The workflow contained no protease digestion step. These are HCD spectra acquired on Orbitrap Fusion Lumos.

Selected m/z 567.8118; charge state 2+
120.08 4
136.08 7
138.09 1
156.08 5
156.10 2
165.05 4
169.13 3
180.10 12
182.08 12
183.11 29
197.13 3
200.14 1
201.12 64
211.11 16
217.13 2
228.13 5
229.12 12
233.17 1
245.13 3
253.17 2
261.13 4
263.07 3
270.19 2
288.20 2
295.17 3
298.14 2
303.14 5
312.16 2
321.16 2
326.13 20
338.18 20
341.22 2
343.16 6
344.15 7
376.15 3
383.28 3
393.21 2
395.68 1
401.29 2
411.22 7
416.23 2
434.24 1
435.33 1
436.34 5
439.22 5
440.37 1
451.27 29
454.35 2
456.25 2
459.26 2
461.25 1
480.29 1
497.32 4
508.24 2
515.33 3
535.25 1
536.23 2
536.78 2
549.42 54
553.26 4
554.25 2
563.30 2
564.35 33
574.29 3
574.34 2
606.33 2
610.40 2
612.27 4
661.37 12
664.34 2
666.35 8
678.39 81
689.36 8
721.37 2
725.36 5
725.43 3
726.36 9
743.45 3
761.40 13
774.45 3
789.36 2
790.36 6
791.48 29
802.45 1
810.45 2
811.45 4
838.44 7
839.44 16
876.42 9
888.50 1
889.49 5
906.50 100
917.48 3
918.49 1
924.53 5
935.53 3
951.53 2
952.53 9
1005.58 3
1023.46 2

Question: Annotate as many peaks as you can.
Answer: {"imm(Y)": 136.08, "y1": 182.08, "int. LN-CO": 200.14, "a2": 201.12, "b2-H2O": 211.11, "int. LN": 228.13, "b2": 229.12, "int. LR": 270.19, "y2-NH3": 321.16, "b3-H2O": 326.13, "y2": 338.18, "int. LNL": 341.22, "int. DLN": 343.16, "b3": 344.15, "int. LLR": 383.28, "y3-NH3": 434.24, "b4-H2O": 439.22, "y3": 451.27, "int. DLNL": 456.25, "int. NLLR": 497.32, "b5-H2O": 553.26, "b5-NH3": 554.25, "y4": 564.35, "y5-NH3": 661.37, "b6-H2O": 666.35, "y5": 678.39, "y6-NH3": 774.45, "y6": 791.48, "y7-H2O": 888.50, "y7-NH3": 889.49, "y7": 906.50, "b8-H2O": 935.53, "y8": 1005.58}

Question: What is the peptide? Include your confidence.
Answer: EVDLNLLRY
Certainty: almost certain, 99%

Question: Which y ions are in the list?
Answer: y1, y2, y3, y4, y5, y6, y7 and y8.

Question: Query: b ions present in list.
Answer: b2 and b3.

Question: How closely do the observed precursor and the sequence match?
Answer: The m/z calculates to 567.8113, so the error is +0.9 ppm.

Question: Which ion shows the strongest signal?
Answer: The peak at m/z 906.50 belongs to y7, i.e. the last 7 residues (DLNLLRY), charge 1+.